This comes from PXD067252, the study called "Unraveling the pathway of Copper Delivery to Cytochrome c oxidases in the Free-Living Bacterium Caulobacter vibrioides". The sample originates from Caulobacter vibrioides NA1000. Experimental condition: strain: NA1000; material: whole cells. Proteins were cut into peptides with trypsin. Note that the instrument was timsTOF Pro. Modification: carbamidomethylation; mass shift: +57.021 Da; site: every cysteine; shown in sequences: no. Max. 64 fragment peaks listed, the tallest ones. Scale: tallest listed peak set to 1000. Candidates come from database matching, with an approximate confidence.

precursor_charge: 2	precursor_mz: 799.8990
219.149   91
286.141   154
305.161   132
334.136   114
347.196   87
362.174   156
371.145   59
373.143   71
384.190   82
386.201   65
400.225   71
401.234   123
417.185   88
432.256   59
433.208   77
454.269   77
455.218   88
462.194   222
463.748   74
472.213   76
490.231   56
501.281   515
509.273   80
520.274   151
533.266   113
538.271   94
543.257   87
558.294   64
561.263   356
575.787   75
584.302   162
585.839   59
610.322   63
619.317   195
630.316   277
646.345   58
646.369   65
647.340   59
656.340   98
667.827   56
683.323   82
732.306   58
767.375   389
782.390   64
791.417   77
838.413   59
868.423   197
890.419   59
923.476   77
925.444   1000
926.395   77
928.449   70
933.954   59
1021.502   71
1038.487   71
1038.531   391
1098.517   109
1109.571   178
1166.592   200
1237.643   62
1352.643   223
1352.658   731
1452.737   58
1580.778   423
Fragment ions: 219.149 (a2); 286.141 (internal-VDA); 362.174 (b3); 400.225 (y3); 433.208 (b4); 472.213 (b5-H2O); 490.231 (b5); 501.281 (y4); 543.257 (b6-H2O); 561.263 (b6); 610.322 (y12-H2O²⁺); 619.317 (y12²⁺); 630.316 (y5); 656.340 (b7-H2O); 667.827 (y13-H2O²⁺); 767.375 (y6); 868.423 (y7); 925.444 (y8); 1021.502 (y9-NH3); 1038.531 (y9); 1098.517 (b11); 1109.571 (y10); 1166.592 (y11); 1237.643 (y12); 1352.658 (y13)
Potential peptides:
1. FVDAGAIGTHETPQR: very high, 99%
Chemical formula: C69H107N21O23
Share of listed intensity explained: 60%
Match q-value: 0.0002
Source protein: Translocation and assembly module subunit TamA (CCNA_01675, A0A0H3C7Z3)
Cleavage: one end was not made by the enzyme